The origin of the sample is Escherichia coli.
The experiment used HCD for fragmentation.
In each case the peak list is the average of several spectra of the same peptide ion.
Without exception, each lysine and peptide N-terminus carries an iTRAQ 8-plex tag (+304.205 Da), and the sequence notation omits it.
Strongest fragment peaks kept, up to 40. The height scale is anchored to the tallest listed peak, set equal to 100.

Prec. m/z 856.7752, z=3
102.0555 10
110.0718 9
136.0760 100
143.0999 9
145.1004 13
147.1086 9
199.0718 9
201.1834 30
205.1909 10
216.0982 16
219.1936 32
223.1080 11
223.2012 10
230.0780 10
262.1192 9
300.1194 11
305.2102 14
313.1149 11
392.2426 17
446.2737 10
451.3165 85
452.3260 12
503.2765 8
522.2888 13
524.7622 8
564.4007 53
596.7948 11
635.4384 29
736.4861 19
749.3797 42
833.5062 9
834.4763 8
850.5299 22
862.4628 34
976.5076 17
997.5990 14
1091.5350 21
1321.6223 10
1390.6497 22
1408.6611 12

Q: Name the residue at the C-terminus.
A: Lysine, i.e. K.

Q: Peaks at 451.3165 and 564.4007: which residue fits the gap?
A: The gap amounts to 113.0842; the matching residue is leucine or isoleucine (L/I) at residue mass 113.0841.

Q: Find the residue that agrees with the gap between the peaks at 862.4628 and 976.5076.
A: The residue matching the gap of 114.0448 is asparagine (N), residue mass 114.0429.

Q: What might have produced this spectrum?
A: SEPMLNDTESYFNTAIK [99%]

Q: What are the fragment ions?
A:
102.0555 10 imm E
110.0718 9 unknown
136.0760 100 imm Y
143.0999 9 unknown
145.1004 13 unknown
147.1086 9 unknown
199.0718 9 unknown
201.1834 30 unknown
205.1909 10 unknown
216.0982 16 internal NT
219.1936 32 unknown
223.1080 11 unknown
223.2012 10 unknown
230.0780 10 internal ND
262.1192 9 internal FN
300.1194 11 unknown
305.2102 14 tag ion
313.1149 11 unknown
392.2426 17 b1
446.2737 10 unknown
451.3165 85 y1
452.3260 12 y1 13C
503.2765 8 b2-H2O
522.2888 13 unknown
524.7622 8 unknown
564.4007 53 y2
596.7948 11 unknown
635.4384 29 y3
736.4861 19 y4
749.3797 42 b4
833.5062 9 y5-NH3
834.4763 8 a5
850.5299 22 y5
862.4628 34 b5
976.5076 17 b6
997.5990 14 y6
1091.5350 21 b7
1321.6223 10 b9
1390.6497 22 b10-H2O
1408.6611 12 b10